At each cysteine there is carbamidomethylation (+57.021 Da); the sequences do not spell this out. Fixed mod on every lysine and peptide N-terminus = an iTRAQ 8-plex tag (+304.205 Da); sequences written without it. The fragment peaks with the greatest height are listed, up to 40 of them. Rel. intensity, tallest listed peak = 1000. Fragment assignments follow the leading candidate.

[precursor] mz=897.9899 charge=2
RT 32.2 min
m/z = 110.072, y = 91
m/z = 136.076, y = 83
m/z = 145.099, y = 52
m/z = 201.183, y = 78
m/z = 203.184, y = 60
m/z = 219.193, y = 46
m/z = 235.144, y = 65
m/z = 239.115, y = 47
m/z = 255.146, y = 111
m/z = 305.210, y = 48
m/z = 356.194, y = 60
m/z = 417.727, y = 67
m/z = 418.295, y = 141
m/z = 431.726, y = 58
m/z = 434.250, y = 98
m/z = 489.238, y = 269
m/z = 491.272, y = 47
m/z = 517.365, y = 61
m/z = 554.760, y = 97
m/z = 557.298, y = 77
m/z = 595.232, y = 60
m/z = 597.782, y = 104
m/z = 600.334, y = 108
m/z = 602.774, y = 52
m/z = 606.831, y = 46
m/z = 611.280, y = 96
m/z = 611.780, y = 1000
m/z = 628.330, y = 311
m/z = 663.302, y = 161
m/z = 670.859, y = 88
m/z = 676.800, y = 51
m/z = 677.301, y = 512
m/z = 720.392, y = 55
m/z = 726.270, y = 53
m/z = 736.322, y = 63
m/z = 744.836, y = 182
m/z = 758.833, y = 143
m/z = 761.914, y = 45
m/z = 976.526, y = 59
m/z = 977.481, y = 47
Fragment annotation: 255.146 y2 +HV, 356.194 y3 +T, 418.295 b1 +L, 517.365 b2 +V, 976.526 b7, 557.298 b8^2 +H, 606.831 b9^2 +V, 670.859 b10^2 +Q, 720.392 b11^2 +V, 761.914 b12-H2O^2, 110.072 imm(H)
Plausible peptides:
  LVTEGGDHVQVTHV (confidence 99%)
PTMs: only the fixed ones; Elemental formula: C71[13C]7H127N22[15N]O25; Precursor mass error: +4.1 ppm; Explained intensity: 17%; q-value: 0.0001; Protein's organism: Penaeus vannamei; Cleavage: one end was not made by the enzyme; Stretches of unproven order: T3-D7, H13-V14

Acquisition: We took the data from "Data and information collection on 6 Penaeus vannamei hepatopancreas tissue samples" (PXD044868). This sample is of Penaeus vannamei origin. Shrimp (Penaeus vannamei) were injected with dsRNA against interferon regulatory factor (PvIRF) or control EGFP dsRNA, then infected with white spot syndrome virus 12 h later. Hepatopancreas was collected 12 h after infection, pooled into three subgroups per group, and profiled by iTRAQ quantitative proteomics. Sample conditions: material: hepatopancreas; treatment: white spot syndrome virus infection; time: 12 h post infection. Proteolytic enzyme: trypsin. The spectra were recorded on Q Exactive HF.